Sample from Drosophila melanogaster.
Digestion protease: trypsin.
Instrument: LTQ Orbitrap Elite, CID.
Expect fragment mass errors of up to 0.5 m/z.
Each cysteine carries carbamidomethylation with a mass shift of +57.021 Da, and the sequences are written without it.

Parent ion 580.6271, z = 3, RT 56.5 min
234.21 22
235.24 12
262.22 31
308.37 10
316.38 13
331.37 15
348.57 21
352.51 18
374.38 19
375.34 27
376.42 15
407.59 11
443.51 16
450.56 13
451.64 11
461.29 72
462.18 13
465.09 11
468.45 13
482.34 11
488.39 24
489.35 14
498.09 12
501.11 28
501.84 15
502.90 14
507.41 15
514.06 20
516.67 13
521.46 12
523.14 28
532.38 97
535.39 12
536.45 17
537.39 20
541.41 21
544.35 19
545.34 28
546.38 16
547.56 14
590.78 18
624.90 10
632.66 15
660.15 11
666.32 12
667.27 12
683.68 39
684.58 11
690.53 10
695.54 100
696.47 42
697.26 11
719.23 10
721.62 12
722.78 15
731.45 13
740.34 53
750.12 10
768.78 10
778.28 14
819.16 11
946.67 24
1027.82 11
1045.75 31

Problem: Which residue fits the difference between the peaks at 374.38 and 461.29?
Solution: gap=86.91; residue=serine (S); residue mass=87.03

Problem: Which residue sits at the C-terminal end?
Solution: It is arginine (R).

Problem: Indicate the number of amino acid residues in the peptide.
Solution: Residues: 15.

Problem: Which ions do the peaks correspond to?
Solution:
234.21  a(2)
262.22  b(2)
374.38  y(3)
375.34  b(3)
461.29  y(4)
462.18  y(4) iso1
488.39  b(4)
532.38  y(5)
683.68  y(12)²⁺
695.54  y(6)
696.47  y(6) iso1
731.45  b(6)
740.34  y(13)²⁺
946.67  b(8)
1045.75  b(9)

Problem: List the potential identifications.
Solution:
  NFILDQTNVYASAQR, 0.99

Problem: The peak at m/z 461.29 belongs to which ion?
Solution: The peak at m/z 461.29 comes from y(4), that is, the last 4 residues (SAQR), charge 1+.

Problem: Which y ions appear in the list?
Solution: y3, y4, y5, y6, y12 and y13.

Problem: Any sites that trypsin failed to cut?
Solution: No.